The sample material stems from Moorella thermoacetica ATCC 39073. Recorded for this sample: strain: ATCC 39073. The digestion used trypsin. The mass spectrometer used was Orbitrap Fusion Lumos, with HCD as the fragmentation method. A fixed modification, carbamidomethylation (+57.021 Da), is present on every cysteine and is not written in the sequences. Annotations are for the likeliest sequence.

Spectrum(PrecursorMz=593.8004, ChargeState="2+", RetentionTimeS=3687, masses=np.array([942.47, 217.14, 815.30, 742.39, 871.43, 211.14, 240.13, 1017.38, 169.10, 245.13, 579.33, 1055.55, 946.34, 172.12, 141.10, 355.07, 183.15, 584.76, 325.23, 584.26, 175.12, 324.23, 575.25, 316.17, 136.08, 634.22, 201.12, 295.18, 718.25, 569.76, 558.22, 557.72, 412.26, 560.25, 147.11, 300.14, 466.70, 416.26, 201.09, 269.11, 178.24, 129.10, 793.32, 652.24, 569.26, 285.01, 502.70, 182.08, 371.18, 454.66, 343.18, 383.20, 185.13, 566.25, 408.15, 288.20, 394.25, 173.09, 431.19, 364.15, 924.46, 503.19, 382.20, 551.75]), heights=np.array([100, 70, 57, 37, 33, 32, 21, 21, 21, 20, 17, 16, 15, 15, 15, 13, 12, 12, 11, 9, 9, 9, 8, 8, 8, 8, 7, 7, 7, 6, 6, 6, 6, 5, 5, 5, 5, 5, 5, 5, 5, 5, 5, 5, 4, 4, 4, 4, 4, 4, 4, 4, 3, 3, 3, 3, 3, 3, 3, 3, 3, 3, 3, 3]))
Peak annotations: 942.47 y7, 217.14 a2, 742.39 y5, 871.43 y6, 245.13 b2, 579.33 y4, 1055.55 y8, 175.12 y1, 316.17 b3, 136.08 Y immonium, 416.26 y3, 201.09 internal AE, 185.13 internal LA, 288.20 y2, 173.09 internal AE-CO, 364.15 internal AEY, 924.46 y7-H2O
Putative peptide: MLAEYYQLR, 99%
Chemical formula: C54H83N13O15S
Calculated monoisotopic mass: 1185.5852 Da
Neutral mass: 1185.586 Da
Order taken from the database: none